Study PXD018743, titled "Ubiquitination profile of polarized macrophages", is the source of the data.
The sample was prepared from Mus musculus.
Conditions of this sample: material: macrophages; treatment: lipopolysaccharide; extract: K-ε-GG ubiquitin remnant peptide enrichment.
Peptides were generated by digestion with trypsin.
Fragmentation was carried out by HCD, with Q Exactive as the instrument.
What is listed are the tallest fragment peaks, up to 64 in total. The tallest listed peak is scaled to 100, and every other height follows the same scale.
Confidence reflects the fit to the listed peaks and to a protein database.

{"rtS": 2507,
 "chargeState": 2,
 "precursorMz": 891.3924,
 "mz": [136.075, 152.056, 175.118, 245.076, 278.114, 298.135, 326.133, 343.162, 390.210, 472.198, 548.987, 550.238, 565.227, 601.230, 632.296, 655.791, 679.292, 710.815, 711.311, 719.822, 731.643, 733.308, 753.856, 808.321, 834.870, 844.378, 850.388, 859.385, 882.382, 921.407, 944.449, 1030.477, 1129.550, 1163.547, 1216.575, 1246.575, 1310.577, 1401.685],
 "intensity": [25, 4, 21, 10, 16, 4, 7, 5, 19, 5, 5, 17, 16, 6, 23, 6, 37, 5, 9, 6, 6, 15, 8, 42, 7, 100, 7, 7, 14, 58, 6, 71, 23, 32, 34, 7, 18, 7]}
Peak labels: 175.118 = y1, 390.210 = y3, 550.238 = y4, 808.321 = y6, 921.407 = y7, 1163.547 = y8, 1310.577 = y9, 655.791 = y9²⁺, 719.822 = y10²⁺, 245.076 = b2, 472.198 = b4, 1246.575 = y9-CH4SO, 710.815 = y10-H2O²⁺, 711.311 = y10-NH3²⁺, 326.133 = b3-H2O, 601.230 = b5-H2O, 882.382 = parent-H2O²⁺, 343.162 = internal DVQ
Assignment: EDVQM[Oxidation]K[GG]LEEC[Carbamidomethyl]SQR (very high)
Calculated mass: 1780.7720 Da; Backbone bonds with an ion: 9 of 12; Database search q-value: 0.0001; Protein: Proto-oncogene vav (Vav1, P27870); Protein positions: 302-314; Taxon: Mus musculus; Observed mass: 1780.770 Da; Stretches of unproven order: E1-D2, S11-Q12